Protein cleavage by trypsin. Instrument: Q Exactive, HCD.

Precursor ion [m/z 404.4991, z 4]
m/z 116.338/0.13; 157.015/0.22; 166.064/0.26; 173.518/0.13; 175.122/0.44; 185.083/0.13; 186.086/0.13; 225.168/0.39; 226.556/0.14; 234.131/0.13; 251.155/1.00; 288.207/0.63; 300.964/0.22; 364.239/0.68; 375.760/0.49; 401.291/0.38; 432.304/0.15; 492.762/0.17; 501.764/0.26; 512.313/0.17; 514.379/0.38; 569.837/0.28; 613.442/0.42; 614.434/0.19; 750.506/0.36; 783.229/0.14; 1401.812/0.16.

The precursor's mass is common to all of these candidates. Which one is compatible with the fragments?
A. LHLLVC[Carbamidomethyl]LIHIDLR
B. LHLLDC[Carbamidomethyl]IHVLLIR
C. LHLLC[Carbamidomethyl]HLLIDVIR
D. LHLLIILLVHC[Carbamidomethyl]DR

The peptide is LHLLDC[Carbamidomethyl]IHVLLIR (B). Compare the matched b and y ions: 4 for A, 11 for B, 4 for C and 3 for D.

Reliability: 0.99
Peak assignments: b2+ = 251.155 | b3+ = 364.239 | y2+ = 288.207 | y6++ = 375.760 | y1+ = 175.122 | y5+ = 613.442 | y3+ = 401.291 | y4+ = 514.379 | y6+ = 750.506 | y9++ = 569.837 | b8++ = 501.764 | b8-H2O++ = 492.762 | y8++ = 512.313 | y7++ = 432.304